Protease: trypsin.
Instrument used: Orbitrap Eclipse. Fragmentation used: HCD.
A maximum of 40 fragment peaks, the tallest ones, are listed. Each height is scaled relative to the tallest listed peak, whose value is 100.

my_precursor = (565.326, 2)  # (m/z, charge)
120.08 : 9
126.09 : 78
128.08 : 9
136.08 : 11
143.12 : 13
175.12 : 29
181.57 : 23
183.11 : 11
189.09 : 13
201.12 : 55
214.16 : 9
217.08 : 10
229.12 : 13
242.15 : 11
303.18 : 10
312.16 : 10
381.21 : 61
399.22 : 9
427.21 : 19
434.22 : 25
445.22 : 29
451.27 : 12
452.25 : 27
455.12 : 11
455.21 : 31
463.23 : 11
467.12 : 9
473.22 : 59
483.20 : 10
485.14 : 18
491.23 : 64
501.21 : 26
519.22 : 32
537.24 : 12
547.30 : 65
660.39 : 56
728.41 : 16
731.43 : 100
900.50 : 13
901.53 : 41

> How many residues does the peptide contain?
9 residues in total.

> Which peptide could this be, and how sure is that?
  EVK[Acetyl]AILMQR: 0.99

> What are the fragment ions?
126.09 [K(ac)-NH3 immonium], 143.12 [K(ac) immonium], 175.12 [y1], 201.12 [a2], 214.16 [internal K[Acetyl]A-CO], 229.12 [b2], 242.15 [internal K[Acetyl]A], 303.18 [y2], 381.21 [b3-H2O], 399.22 [b3], 434.22 [y3], 451.27 [y7++], 452.25 [b4-H2O], 547.30 [y4], 660.39 [y5], 731.43 [y6], 901.53 [y7]

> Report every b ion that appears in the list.
b2 and b3.

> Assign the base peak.
m/z 731.43 corresponds to y6, i.e. the last 6 residues (AILMQR), charge 1+.

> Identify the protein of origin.
Small ribosomal subunit protein eS4B (RPS4B, P0CX36), residues 60 to 68.

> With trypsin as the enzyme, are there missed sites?
No missed sites.